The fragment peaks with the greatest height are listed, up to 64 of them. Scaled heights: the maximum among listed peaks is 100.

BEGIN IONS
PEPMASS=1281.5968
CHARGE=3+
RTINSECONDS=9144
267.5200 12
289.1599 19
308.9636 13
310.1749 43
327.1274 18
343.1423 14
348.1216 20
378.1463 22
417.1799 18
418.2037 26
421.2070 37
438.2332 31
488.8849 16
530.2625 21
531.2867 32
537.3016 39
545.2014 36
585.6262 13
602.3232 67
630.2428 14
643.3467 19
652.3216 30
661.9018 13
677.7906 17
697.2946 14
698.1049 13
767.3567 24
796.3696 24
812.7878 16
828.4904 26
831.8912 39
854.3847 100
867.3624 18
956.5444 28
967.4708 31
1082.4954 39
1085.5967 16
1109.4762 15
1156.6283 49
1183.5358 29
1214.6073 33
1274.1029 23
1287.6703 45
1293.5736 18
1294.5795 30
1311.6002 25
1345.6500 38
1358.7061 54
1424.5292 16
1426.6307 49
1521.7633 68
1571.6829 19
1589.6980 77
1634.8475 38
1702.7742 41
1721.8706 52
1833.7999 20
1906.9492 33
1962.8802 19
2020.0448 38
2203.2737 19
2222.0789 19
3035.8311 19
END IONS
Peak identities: y2 310.1749; y3 438.2332; y4 537.3016; y5 652.3216; y6 767.3567; y7 854.3847; y8 967.4708; y9 1082.4954; y10 1183.5358; y11 1311.6002; y12 1426.6307; y13 1589.6980; y14 1702.7742; y15 1833.7999; b4 417.1799; b5 530.2625; b6 643.3467; b11 1214.6073; b12 1345.6500; y3-NH3 421.2070; y11-NH3 1294.5795; y13-H2O 1571.6829; int(SEM) 348.1216
First choice: MIGDLLNEQSLMYTALSEMIYDQTDISDDVQYK
Probability: 99%
Calculated mass: 3841.7624 Da
Error: +1.6 ppm
Matched intensity: 44%
Backbone bonds with an ion: 19 of 32
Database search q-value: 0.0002
Observed mass: 3841.769 Da
Stretches of unproven order: M1-D4, N7-L11, Y13-E18, Y32-K33

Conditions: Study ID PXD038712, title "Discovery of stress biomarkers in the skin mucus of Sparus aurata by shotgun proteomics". Sample organism: Sparus aurata. Sample details: material: skin mucus; treatment: hypoxia. Cleavage enzyme: trypsin. Measured on Q Exactive.